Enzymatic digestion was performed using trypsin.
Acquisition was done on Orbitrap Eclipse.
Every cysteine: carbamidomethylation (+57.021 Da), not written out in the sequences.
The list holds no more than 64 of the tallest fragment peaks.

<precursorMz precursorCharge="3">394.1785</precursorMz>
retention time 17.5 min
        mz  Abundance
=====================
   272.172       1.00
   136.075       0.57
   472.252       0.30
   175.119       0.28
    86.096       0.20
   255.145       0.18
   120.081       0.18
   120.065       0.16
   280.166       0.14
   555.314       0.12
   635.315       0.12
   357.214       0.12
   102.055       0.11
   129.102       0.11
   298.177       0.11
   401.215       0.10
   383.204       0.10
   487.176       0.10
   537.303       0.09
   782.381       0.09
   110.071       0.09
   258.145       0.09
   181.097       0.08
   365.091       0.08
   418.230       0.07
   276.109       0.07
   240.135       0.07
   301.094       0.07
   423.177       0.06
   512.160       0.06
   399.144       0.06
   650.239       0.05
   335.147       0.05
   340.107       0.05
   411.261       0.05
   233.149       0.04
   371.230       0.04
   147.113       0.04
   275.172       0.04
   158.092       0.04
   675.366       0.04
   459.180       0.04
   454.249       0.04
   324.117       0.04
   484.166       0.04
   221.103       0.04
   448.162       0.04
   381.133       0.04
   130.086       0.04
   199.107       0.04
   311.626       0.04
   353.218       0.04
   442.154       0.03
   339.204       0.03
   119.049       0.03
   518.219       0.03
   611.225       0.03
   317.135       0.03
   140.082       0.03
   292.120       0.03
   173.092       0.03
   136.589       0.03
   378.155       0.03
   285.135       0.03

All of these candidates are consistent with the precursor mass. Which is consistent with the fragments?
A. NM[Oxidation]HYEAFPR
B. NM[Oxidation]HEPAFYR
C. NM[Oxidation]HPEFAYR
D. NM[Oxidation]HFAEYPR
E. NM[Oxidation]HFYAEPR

E. Matched fragment ions of the b and y series: 5 for A, 3 for B, 3 for C, 6 for D and 8 for E.

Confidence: 99%
Fragment assignments: 175.119: y1, 272.172: y2, 136.589: y2++, 401.215: y3, 472.252: y4, 635.315: y5, 782.381: y6, 399.144: b3, 158.092: y1-NH3, 255.145: y2-NH3, 383.204: y3-H2O, 335.147: b3-CH4SO, 381.133: b3-H2O, 285.135: int(HF), 102.055: immonium E, 110.071: immonium H, 120.081: immonium F, 136.075: immonium Y
Apparently also in the isolation window: LGSIPSSK [z=2] - 147.113: y1, 258.145: b3, 371.230: b4, 418.230: y4, 555.314: b6, 675.366: y7